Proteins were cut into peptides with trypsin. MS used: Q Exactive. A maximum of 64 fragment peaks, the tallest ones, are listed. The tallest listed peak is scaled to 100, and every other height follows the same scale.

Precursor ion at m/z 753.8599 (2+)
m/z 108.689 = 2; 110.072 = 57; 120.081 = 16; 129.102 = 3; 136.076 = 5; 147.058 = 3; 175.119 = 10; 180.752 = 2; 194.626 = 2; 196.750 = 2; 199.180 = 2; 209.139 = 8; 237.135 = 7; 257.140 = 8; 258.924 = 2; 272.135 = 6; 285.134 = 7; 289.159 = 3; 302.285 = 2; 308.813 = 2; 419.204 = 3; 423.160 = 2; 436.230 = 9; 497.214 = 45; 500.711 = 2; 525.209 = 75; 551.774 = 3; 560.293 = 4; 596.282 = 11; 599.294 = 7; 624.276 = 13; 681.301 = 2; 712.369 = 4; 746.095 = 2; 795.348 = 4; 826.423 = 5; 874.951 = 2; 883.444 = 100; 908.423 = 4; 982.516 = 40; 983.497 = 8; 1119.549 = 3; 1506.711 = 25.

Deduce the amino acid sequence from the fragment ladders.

Precursor: m/z 753.8599; charge: 2+; neutral mass: 1505.705 Da.

y series, read from the C-terminus, starting from water plus a proton (19.018):
y1 175.119: +156.101 = R
y2 289.159: +114.040 = N
y3 436.230: +147.071 = F
y4 599.294: +163.064 = Y
y5 712.369: +113.075 = L/I
y6 826.423: +114.054 = N
y7 883.444: +57.021 = G
y8 982.516: +99.072 = V
Gap from the last y ion to MH+: 524.20 = a gap, left open

b series, read from the N-terminus, starting from a proton (1.007):
b? 525.209: +524.202 = a gap, left open
b? 624.276: +99.067 = V
b? 681.301: +57.025 = G
b? 795.348: +114.047 = N
b? 908.423: +113.075 = L/I

That gives [gap 524.202]VGNLYFNR; these steps do not settle the rest. L is written for L/I.

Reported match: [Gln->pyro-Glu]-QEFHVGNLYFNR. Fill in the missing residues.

524.202: [Gln->pyro-Glu]-QEFH, 524.202 by calculation
Its calculated mass is 1505.705 Da, and the precursor gives 1505.705.

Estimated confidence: confident, 99%
Peak annotations: y1 +R at 175.119 | y2 +N at 289.159 | y3 +F at 436.230 | y4 +Y at 599.294 | y5 +L at 712.369 | y6 +N at 826.423 | y7 +G at 883.444 | y8 +V at 982.516 | y9 +H at 1119.549 | y9++ at 560.293 | b4 at 525.209 | b5 +V at 624.276 | b6 +G at 681.301 | b7 +N at 795.348 | b8 +L at 908.423 | y2-NH3 at 272.135 | y3-NH3 at 419.204 | y9-NH3++ at 551.774 | a4 at 497.214 | a5 at 596.282 | precursor at 1506.711 | internal-HV-CO at 209.139 | internal-HV at 237.135 | internal-FH-CO at 257.140 | internal-FH at 285.134 | Imm-H at 110.072 | Imm-F at 120.081 | Imm-Y at 136.076